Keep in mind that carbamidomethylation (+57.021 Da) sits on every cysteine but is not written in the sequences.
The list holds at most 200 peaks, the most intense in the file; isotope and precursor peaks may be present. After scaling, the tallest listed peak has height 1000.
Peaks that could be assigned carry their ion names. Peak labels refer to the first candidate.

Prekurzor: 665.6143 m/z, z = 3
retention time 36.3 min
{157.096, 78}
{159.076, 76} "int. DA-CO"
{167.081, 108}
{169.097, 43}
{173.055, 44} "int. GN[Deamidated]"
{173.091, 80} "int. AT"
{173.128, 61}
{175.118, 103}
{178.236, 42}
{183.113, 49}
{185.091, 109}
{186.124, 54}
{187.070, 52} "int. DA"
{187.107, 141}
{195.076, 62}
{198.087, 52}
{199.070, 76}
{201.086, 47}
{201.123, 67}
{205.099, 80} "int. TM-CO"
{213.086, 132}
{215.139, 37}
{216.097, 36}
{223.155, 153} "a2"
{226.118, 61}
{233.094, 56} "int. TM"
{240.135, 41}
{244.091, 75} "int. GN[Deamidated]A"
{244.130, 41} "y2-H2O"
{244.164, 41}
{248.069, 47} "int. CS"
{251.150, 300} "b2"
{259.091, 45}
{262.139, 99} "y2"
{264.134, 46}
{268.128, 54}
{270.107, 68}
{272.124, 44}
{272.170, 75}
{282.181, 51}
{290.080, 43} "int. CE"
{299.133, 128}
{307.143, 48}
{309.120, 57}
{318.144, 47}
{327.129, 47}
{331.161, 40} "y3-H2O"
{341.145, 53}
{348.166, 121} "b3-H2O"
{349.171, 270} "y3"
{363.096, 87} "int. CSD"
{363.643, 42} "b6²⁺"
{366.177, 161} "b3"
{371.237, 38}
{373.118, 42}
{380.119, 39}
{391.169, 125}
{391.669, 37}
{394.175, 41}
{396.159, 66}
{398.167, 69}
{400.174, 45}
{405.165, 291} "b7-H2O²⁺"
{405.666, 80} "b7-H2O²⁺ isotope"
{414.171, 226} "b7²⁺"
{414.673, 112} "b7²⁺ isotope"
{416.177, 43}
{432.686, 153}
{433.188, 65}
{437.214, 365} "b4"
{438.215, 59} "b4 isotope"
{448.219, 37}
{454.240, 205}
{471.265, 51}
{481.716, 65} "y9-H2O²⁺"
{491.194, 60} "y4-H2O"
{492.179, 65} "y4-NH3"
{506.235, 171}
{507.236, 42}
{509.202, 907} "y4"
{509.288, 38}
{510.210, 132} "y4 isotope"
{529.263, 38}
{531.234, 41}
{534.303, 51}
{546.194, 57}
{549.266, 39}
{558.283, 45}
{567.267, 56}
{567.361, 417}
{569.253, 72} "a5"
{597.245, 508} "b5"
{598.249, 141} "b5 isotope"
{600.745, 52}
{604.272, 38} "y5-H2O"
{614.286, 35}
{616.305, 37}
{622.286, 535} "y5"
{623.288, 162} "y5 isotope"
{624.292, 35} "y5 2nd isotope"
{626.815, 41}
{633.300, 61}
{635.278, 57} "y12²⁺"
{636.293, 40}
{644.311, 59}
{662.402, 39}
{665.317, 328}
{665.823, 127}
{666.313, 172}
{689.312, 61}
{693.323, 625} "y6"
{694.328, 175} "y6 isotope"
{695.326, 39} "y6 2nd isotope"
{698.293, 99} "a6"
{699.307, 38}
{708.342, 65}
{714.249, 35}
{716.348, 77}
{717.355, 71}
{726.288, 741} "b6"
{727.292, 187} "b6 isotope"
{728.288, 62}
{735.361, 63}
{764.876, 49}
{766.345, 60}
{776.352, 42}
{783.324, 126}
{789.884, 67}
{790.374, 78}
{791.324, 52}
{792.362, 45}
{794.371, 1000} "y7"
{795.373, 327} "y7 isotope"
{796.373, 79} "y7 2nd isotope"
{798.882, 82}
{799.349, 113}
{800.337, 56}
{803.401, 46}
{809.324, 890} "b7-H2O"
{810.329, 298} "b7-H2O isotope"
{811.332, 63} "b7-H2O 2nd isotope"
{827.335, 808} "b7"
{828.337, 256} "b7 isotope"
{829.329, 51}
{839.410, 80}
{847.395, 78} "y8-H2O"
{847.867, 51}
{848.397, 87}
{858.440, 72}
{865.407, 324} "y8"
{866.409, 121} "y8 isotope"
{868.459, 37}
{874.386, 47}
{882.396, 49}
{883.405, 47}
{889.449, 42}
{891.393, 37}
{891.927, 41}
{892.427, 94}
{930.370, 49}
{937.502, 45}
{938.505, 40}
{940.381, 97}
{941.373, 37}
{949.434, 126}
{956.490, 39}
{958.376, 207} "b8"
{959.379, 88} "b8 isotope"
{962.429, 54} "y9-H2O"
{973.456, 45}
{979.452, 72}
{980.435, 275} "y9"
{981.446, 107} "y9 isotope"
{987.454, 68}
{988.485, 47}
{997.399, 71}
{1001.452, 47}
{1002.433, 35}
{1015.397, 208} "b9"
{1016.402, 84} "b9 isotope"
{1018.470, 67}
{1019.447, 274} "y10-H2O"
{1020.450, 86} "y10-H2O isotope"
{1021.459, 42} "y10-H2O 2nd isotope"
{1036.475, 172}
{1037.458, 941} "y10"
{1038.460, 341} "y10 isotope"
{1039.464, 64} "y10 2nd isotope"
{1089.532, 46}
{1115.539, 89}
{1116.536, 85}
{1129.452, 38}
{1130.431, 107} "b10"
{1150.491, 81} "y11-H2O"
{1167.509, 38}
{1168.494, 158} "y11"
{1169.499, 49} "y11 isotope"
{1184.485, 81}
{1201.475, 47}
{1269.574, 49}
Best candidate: HLDACETMGN[Deamidated]ATAICSDK, probability 0.98
Mods: deamidation on N10
Mass error: +1.6 ppm
Bonds covered: 15 of 17
Neutral mass: 1993.821 Da

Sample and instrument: organism=Mus musculus. Sample details: strain: C57; material: sensorimotor cortex homogenate; treatment: alpha-synuclein preformed fibrils; time: 3 months post-injection; extract: phosphopeptide enrichment (PolyMAC). enzyme=trypsin. For these measurements the instrument was Orbitrap Fusion Lumos and fragmentation was done by HCD.